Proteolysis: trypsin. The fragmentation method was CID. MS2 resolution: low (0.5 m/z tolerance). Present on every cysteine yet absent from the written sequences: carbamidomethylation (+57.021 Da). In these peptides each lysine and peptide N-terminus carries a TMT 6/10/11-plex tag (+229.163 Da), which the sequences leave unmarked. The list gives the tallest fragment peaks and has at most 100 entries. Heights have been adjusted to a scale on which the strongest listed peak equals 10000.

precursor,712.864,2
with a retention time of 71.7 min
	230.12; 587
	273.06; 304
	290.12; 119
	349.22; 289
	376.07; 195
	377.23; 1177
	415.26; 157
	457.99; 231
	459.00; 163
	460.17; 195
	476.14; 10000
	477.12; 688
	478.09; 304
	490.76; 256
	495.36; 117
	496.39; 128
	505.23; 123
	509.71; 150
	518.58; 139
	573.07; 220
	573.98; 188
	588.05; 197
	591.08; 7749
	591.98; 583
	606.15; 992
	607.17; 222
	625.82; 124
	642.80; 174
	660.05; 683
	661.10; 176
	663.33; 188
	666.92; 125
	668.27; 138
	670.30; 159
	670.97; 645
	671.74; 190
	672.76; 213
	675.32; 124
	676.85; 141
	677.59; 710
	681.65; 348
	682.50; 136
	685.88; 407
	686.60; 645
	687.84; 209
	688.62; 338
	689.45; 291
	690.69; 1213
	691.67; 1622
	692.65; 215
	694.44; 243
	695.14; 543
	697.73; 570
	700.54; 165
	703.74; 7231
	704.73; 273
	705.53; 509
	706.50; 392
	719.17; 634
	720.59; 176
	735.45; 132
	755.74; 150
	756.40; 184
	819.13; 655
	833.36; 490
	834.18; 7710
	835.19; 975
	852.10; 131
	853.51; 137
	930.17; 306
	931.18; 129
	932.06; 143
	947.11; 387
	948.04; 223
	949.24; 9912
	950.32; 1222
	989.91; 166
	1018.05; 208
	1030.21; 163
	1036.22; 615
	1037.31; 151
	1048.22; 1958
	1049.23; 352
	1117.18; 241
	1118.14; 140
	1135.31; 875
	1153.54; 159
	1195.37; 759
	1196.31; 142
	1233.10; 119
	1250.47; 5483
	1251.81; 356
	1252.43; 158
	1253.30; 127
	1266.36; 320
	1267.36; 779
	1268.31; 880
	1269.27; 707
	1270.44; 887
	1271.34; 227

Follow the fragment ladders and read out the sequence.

Precursor m/z 712.864 at 2+ works out to 1423.713 Da neutral mass.

For the y series, read from the C-terminus and start from water plus a proton (19.018):
y 476.14: +457.12 = a gap, left open
y 591.08: +114.94 = D
y 819.13: +228.05 = a mass that would fit D + L/I, or E + V, or M + P, or N + N
y 947.11: +127.98 = Q
y 1048.22: +101.11 = T
From the last y ion up to MH+: 376.50 = F with the terminal +229.16

b series from the N-terminal end, starting value H+ (1.007):
b1 377.23: +376.22 = F with the terminal +229.16
b3 606.15: +228.92 = a mass that would fit D + N, or Q + T
b4 719.17: +113.02 = L/I
b5 834.18: +115.01 = D
b6 949.24: +115.06 = D
b7 1036.22: +86.98 = S
b8 1135.31: +99.09 = V
b9 1250.47: +115.16 = D
From the end of the b ladder to the whole peptide (MH+, less water): 156.24 = R

The peptide matched here is FTQLDDSVDR; its mass is calculated as 1423.715 Da. These steps cannot tell L from I.

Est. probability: 0.99
Assigned peaks:
273.06 y2-NH3+
377.23 b1+
457.99 y4-H2O+
476.14 y4+
477.12 y4+ iso1
573.07 y5-H2O+
591.08 y5+
591.98 y5+ iso1
606.15 b3+
607.17 b3+ iso1
703.74 precursor-H2O++
719.17 b4+
819.13 y7+
834.18 b5+
835.19 b5+ iso1
930.17 y8-NH3+
947.11 y8+
948.04 y8+ iso1
949.24 b6+
950.32 b6+ iso1
1036.22 b7+
1037.31 b7+ iso1
1048.22 y9+
1049.23 y9+ iso1
1135.31 b8+
1250.47 b9+